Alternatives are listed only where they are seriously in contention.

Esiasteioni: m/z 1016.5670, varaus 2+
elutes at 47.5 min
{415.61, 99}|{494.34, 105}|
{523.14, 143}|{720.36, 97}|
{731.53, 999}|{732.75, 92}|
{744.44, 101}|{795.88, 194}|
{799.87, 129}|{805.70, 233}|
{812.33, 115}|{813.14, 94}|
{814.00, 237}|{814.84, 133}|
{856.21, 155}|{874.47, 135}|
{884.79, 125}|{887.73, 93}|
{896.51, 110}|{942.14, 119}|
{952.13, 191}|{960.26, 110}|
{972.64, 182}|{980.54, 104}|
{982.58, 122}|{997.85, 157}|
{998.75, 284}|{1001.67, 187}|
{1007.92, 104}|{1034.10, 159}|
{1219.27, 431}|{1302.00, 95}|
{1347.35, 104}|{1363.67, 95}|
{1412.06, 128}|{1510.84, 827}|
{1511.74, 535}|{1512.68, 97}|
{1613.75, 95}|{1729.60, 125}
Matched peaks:
1510.84	y14+
805.70	y15++
960.26	y18++
1613.75	b15-NH3+
494.34	a5+
1511.74	y14+ M+1
Top hit: LTAHVPLHFVNAENSVGVK (60%)
Measured neutral mass: 2031.119 Da

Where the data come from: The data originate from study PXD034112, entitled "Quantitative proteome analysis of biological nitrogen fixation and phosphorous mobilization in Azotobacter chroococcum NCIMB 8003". The sample: organism: Azotobacter chroococcum; strain: NCIMB 8003; material: cells. Digest: trypsin. Peptides were fragmented with CID and the spectra were recorded on Orbitrap Fusion. MS2 resolution: low (0.5 m/z tolerance).